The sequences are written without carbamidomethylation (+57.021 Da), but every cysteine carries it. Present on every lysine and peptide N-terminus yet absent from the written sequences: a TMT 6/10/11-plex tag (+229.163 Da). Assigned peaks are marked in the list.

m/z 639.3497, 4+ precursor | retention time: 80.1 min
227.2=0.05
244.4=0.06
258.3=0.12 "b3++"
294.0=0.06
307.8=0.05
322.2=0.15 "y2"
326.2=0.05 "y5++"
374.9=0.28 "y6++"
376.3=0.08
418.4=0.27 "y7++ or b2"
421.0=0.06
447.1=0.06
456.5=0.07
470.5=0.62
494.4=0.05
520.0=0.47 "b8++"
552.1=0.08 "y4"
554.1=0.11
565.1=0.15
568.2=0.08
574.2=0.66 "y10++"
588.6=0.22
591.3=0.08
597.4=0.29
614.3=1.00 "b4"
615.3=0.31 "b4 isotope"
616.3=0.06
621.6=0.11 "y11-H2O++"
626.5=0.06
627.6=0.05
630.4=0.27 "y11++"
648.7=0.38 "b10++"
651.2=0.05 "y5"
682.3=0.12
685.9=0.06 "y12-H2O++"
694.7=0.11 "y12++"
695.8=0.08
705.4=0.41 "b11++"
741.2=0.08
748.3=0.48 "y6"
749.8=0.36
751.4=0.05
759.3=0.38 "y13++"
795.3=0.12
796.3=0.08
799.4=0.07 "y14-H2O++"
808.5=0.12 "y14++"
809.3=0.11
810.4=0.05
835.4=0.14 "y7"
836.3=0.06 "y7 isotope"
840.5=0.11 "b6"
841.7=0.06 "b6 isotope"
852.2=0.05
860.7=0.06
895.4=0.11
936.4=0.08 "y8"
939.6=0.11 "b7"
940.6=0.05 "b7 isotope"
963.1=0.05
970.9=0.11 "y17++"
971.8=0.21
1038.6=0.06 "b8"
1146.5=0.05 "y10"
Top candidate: STPVPEVVQELPLTSPVDDFR
Reliability: 90%
Next best: none in contention
PTMs: only the fixed ones | Theoretical neutral mass: 2553.3529 Da | Error: +6.6 ppm | Explained intensity: 64% | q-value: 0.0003 | Species: Homo sapiens | Neutral mass: 2553.370 Da | Residues whose order the peaks leave open: S1-P3, P5-E6, P12-L13, F20-R21

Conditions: Origin (species): Homo sapiens. Protease used: trypsin. Fragmentation mode: CID. MS2 resolution: low (0.5 m/z tolerance).